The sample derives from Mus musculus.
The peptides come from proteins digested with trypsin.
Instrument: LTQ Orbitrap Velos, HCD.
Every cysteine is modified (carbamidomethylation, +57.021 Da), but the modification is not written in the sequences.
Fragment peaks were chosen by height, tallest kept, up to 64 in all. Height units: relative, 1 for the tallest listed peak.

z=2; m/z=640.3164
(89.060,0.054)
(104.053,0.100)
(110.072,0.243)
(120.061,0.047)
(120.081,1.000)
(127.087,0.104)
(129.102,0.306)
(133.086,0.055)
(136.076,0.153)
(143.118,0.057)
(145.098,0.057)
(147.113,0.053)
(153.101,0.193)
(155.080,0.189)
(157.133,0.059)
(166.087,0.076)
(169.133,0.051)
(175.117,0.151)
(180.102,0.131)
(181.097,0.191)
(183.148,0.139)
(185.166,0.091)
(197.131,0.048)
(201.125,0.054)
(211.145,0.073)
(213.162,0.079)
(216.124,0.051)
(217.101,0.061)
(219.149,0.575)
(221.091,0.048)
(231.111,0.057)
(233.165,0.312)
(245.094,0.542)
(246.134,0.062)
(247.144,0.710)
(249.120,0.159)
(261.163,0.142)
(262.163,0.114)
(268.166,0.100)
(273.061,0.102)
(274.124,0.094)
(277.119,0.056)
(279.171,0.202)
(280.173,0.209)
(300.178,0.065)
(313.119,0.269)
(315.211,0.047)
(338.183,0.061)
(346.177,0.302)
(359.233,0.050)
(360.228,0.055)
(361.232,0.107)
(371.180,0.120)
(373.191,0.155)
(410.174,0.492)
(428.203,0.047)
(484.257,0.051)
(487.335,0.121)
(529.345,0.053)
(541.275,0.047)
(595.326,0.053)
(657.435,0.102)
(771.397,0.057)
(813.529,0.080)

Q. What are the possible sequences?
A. GPLCLVMVPM(ox)F
Chance of being right: 99%

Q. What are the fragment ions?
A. immonium M = 104.053, immonium F = 120.081, a2 = 127.087, b2 = 155.080, y1 = 166.087, b3 = 268.166, y2 = 313.119, y3-64 = 346.177, CLV internal = 373.191, y3 = 410.174, b4 = 428.203, PLCL internal = 484.257, b5 = 541.275, b7 = 771.397

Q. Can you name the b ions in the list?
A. b2, b3, b4, b5 and b7.